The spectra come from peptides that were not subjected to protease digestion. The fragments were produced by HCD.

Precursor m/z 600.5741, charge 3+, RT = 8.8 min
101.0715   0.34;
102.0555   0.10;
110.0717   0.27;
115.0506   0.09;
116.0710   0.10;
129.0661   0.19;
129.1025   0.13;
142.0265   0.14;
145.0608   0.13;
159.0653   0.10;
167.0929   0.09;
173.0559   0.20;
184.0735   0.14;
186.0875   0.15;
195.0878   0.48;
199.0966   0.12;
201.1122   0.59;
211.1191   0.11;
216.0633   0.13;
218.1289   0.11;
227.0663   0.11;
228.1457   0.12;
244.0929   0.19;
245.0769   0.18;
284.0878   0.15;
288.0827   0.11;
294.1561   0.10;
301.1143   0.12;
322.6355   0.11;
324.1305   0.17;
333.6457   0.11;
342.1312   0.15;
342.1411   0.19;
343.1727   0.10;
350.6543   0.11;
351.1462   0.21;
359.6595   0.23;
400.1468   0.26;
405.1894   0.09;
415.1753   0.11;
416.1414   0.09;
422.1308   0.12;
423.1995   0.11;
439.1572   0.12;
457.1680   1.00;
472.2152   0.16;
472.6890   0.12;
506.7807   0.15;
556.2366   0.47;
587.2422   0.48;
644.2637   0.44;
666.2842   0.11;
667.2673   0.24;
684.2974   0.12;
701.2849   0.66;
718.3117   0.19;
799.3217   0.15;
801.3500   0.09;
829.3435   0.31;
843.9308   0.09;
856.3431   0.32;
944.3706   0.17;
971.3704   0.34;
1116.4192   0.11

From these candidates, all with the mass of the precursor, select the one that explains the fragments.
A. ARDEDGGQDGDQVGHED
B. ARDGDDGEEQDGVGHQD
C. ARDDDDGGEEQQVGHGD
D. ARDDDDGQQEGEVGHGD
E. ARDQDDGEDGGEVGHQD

It's A: ARDEDGGQDGDQVGHED. The b and y ion matches total 20 for A, 3 for B, 2 for C, 3 for D and 6 for E.

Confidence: 99%
Interpreted peaks:
  101.0715 immonium Q
  102.0555 immonium E
  110.0717 immonium H
  115.0506 int GG
  145.0608 int DG-28
  167.0929 int GH-28
  173.0559 int DG
  186.0875 int GQ
  195.0878 int GH
  211.1191 b2-17
  228.1457 b2
  244.0929 int QD
  245.0769 y2-18
  288.0827 int DGD
  294.1561 int VGH
  301.1143 int GQD
  322.6355 b6^2
  324.1305 int GHE
  333.6457 y6-18^2
  342.1411 b7-18^2
  343.1727 b3
  351.1462 b7^2
  400.1468 y3
  415.1753 b8^2
  416.1414 int QDGD
  423.1995 int VGHE
  439.1572 y4-18
  457.1680 y4
  472.2152 b4
  472.6890 b9^2
  556.2366 y5
  587.2422 b5
  644.2637 b6
  666.2842 y6-18
  667.2673 y6-17
  684.2974 y6
  701.2849 b7
  799.3217 y7
  801.3500 a8
  829.3435 b8
  856.3431 y8
  944.3706 b9
  971.3704 y9
  1116.4192 b11